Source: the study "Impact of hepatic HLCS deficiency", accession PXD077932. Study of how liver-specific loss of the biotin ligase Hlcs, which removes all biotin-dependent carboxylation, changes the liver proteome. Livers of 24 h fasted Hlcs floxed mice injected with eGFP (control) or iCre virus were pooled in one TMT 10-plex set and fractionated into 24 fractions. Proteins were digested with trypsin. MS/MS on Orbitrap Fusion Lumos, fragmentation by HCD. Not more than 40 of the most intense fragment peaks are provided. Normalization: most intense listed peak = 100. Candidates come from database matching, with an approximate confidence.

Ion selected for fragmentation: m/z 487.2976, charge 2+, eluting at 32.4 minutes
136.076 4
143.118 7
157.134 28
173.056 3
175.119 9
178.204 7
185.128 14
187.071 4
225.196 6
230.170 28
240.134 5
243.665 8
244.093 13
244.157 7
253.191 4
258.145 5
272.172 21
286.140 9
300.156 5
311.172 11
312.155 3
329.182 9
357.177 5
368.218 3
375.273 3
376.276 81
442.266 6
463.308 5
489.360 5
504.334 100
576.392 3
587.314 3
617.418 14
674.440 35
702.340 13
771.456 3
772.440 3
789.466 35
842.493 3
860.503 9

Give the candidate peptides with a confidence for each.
{"LADGLQK(+229.16)": 0.99}

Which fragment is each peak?
376.28 is y1, 504.33 is y2, 617.42 is y3, 674.44 is y4, 789.47 is y5, 860.50 is y6, 185.13 is b2, 300.16 is b3, 357.18 is b4, 771.46 is y5-H2O, 772.44 is y5-NH3, 842.49 is y6-H2O, 157.13 is a2, 329.18 is a4, 173.06 is internal DG, 187.07 is internal AD, 244.09 is internal ADG, 286.14 is internal DGL, 230.17 is whole tag

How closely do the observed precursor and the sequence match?
By calculation the m/z is 487.2976, which means an error of 0.0 ppm.

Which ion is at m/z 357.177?
The signal at m/z 357.177 is annotated b4: the first 4 residues (LADG), charge 1+.

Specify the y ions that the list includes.
y1, y2, y3, y4, y5 and y6.

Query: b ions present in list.
b2, b3 and b4.